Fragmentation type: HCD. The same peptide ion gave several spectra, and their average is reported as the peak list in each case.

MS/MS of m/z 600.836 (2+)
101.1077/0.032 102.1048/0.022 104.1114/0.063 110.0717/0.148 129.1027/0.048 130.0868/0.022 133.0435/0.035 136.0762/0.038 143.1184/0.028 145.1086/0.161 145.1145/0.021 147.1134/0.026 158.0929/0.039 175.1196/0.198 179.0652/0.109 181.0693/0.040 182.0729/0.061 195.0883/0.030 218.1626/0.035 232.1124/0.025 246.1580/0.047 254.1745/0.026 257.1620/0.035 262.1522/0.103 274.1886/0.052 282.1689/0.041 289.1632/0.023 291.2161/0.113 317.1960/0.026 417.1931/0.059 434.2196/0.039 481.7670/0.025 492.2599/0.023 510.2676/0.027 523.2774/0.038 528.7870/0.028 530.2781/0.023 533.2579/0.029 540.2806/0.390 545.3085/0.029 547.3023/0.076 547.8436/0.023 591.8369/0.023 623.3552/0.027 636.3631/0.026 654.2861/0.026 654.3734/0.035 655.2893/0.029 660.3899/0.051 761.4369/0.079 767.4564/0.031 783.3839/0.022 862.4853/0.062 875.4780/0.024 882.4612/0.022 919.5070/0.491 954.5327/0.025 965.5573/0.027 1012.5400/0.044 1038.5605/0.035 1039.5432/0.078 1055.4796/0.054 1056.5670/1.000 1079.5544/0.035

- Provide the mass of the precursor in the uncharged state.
  1199.657 Da, obtained as 2 × (m/z − 1.00728).

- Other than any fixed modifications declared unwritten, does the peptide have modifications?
  Yes, an iTRAQ 4-plex tag on the N-terminus and carbamidomethylation on C7.

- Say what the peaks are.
  y1 +R (175.1196), y2 +V (274.1886), y3 +C[Carbamidomethyl] (434.2196), y4 +L (547.3023), y5 +I (660.3899), y6 +T (761.4369), y7 +T (862.4853), y8 +G (919.5070), b1 +[iTRAQ4plex]-H (282.1689), b5 (654.3734), b6 +L (767.4564), y1-NH3 (158.0929), y2-NH3 (257.1620), y3-NH3 (417.1931), y4-NH3 (530.2781), b4-H2O (523.2774), b5-H2O (636.3631), a1 (254.1745), precursor-H2O++ (591.8369), Imm-H (110.0717), Imm-C(cam) (133.0435), cleaved tag (145.1086)

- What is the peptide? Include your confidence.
  [iTRAQ4plex]-HGTTILC[Carbamidomethyl]VR
Assignment confidence: 0.99

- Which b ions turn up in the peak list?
  b1, b5 and b6.